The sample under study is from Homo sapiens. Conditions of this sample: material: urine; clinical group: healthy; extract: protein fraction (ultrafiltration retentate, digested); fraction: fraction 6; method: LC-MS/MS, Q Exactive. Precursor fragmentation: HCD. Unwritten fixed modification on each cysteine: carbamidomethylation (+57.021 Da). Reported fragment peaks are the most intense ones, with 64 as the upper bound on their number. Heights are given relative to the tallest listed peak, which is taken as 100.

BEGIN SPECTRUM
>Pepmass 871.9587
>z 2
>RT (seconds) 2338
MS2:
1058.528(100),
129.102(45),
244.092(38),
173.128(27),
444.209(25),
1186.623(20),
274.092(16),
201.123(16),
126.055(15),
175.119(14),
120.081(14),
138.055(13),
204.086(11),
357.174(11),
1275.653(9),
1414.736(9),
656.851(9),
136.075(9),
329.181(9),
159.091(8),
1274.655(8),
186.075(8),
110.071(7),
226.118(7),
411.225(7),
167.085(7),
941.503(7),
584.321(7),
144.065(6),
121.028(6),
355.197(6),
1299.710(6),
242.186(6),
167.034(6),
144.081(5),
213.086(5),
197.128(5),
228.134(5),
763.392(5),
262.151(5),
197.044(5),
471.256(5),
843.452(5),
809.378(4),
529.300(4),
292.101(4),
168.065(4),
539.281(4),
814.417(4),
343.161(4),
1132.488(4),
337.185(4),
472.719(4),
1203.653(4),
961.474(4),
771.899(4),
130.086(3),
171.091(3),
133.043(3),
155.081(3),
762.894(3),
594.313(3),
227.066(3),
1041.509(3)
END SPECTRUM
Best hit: TVQDLKPFTEYVFR
Match confidence: 99%
PTMs: none; Calculated monoisotopic mass: 1741.9039 Da; Backbone bonds with an ion: 8 of 13; Neutral mass: 1741.903 Da; Stretches of unproven order: T1-V2, F8-E10, Y11-F13
Fragment matches: 120.081 -> imm. F, 136.075 -> imm. Y, 173.128 -> a2+, 175.119 -> y1+, 201.123 -> b2+, 228.134 -> internal-VQ, 242.186 -> internal-LK, 244.092 -> internal-QD, 329.181 -> b3+, 343.161 -> internal-VQD, 357.174 -> internal-QDL, 444.209 -> b4+, 539.281 -> b5-H2O+, 584.321 -> y4+, 762.894 -> y12-H2O++, 763.392 -> y12-NH3++, 771.899 -> y12++, 961.474 -> y7+, 1041.509 -> y8-NH3+, 1058.528 -> y8+, 1186.623 -> y9+, 1299.710 -> y10+, 1414.736 -> y11+